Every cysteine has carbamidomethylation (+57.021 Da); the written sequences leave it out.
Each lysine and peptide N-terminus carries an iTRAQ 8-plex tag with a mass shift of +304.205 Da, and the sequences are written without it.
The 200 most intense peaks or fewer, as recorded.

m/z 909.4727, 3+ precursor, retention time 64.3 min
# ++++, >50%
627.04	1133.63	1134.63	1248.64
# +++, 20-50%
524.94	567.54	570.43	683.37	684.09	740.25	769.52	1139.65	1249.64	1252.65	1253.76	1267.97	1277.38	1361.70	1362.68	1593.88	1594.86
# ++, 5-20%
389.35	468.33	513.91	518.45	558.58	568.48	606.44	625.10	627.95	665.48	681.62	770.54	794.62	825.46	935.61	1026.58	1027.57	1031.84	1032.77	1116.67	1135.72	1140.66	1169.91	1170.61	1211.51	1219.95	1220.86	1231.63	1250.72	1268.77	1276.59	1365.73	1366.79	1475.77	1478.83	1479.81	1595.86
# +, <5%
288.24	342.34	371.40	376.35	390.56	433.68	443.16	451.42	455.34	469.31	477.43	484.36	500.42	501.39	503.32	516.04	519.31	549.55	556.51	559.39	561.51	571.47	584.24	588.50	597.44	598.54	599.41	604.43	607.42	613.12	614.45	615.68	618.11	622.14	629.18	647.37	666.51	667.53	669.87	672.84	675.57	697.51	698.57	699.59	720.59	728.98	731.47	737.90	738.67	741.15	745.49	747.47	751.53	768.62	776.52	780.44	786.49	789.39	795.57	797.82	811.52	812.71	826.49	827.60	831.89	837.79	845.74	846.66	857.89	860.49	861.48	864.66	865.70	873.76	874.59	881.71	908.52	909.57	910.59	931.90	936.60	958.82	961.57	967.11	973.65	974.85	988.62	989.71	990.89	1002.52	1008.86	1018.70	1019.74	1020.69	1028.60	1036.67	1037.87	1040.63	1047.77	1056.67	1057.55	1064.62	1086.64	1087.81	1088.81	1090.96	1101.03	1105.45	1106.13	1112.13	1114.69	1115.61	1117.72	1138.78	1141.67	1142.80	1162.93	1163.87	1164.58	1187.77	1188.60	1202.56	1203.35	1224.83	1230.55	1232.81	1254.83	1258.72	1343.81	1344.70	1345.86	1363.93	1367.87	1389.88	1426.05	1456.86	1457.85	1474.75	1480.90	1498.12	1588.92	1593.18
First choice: ATEYPCLLILDPQNEFETLR
Confidence: 99%
Modifications: only the fixed ones | Chemical formula: C115[13C]7H192N29[15N]O38S | Precursor mass error: +0.8 ppm | Cleavages seen: 15 of 19 | From protein: TBC1 domain family, member 13 (Tbc1d13, A0ABK0LAM5) | Position in protein: 201-220 | Order not fixed by the main ion series: T2-E3, P5-C6, Q13-N14, T18-L19
What each peak is: 376.35 [b(1)+] | 389.35 [y(3)+] | 518.45 [y(4)+] | 519.31 [y(4)+ isotope] | 567.54 [y(9)++] | 570.43 [b(7)++] | 606.44 [b(3)+] | 607.42 [b(3)+ isotope] | 627.04 [b(8)++] | 665.48 [y(5)+] | 666.51 [y(5)+ isotope] | 681.62 [y(11)++] | 737.90 [y(12)++] | 740.25 [b(10)++] | 769.52 [b(4)+] | 770.54 [b(4)+ isotope] | 794.62 [y(13)++] | 967.11 [b(14)++] | 1026.58 [b(6)+] | 1027.57 [b(6)+ isotope] | 1031.84 [b(15)++] | 1036.67 [y(8)+] | 1115.61 [y(9)-H2O+] | 1133.63 [y(9)+] | 1134.63 [y(9)+ isotope] | 1139.65 [b(7)+] | 1140.66 [b(7)+ isotope] | 1169.91 [b(17)++] | 1248.64 [y(10)+] | 1249.64 [y(10)+ isotope] | 1252.65 [b(8)+] | 1253.76 [b(8)+ isotope] | 1267.97 [b(19)-H2O++] | 1276.59 [b(19)++] | 1361.70 [y(11)+] | 1362.68 [y(11)+ isotope] | 1365.73 [b(9)+] | 1366.79 [b(9)+ isotope] | 1474.75 [y(12)+] | 1478.83 [b(10)+] | 1479.81 [b(10)+ isotope] | 1593.88 [b(11)+] | 1594.86 [b(11)+ isotope]

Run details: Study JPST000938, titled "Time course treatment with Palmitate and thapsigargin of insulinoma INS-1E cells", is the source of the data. The sample analysed here came from Rattus rattus. Experimental condition: material: INS-1E insulinoma cells; strain: INS-1E. Peptides were generated by digestion with trypsin. The measurements used LTQ Orbitrap Velos as the mass spectrometer and CID for fragmentation. Fragment tolerance: 0.5 m/z.